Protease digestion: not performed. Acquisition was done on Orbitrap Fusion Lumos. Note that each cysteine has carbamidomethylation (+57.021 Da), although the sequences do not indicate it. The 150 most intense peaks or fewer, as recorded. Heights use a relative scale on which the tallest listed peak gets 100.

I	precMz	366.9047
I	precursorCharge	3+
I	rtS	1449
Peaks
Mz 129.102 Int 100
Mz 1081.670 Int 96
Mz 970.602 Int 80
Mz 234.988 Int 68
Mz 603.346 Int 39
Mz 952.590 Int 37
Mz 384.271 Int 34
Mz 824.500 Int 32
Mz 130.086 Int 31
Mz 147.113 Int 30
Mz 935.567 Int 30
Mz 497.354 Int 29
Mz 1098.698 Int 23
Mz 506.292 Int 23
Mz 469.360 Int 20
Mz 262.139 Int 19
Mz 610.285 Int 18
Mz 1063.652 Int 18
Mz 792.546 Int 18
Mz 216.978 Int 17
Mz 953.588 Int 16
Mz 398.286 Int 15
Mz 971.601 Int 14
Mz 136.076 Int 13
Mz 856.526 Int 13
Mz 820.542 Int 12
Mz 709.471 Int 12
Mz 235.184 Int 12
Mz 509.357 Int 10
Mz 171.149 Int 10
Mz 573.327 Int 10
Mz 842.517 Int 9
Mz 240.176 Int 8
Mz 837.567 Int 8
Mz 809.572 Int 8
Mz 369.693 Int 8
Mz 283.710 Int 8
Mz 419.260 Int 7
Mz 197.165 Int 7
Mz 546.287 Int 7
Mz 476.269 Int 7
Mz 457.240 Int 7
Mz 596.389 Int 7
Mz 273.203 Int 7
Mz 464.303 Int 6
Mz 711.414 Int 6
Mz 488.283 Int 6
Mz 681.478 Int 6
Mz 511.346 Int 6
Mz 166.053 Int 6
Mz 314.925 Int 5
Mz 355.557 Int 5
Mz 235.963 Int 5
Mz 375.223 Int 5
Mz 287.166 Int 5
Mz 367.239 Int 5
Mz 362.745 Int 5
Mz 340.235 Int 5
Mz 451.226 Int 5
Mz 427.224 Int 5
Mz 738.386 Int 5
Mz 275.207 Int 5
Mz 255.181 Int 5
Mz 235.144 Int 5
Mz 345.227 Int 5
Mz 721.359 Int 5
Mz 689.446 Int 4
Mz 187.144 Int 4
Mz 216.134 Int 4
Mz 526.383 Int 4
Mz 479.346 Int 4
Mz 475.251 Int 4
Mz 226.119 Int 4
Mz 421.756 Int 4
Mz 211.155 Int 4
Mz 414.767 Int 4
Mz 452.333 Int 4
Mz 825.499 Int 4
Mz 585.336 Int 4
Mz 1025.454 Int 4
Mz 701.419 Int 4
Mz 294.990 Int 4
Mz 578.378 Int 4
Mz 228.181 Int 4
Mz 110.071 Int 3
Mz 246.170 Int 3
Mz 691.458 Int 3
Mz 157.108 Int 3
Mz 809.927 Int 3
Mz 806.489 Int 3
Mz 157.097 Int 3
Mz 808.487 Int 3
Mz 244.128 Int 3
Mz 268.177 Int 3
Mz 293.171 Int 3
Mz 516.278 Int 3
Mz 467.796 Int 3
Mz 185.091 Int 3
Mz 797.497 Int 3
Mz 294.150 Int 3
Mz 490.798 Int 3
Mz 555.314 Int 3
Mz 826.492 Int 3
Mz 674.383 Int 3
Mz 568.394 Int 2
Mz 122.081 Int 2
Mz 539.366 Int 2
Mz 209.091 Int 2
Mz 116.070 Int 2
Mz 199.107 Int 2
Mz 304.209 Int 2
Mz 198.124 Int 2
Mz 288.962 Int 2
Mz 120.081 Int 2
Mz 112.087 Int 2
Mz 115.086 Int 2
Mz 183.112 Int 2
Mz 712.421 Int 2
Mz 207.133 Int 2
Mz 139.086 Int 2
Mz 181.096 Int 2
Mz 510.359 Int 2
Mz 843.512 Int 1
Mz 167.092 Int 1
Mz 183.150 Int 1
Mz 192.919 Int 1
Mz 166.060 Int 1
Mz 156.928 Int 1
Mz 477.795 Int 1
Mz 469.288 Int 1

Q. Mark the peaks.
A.
y1 +K 147.113
y2 +D 262.139
y3 +L 375.223
y4 +T 476.269
y5 +P 573.327
y5++ 287.166
y6 +K 701.419
y8 +IR 970.602
b3 +KIR 398.286
b4 +K 526.383
b6++ +PT 362.745
b7 +L 837.567
b8 +D 952.590
y1-H2O 129.102
y1-NH3 130.086
y2-H2O 244.128
y5-H2O 555.314
b4-NH3 509.357
b4-NH3++ 255.181
b7-NH3 820.542
b8-NH3 935.567
b8-H2O++ 467.796
a7 809.572
precursor 1098.698
imm(R-NH3) 112.087
b4-NH3 M+1 510.359
b8 M+1 953.588
y8 M+1 971.601

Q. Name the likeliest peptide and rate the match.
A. KIRKPTLDK [very high]

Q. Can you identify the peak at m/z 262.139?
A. Ion: y2. m/z: 262.139. Corresponds to the last 2 residues (DK), charge 1+.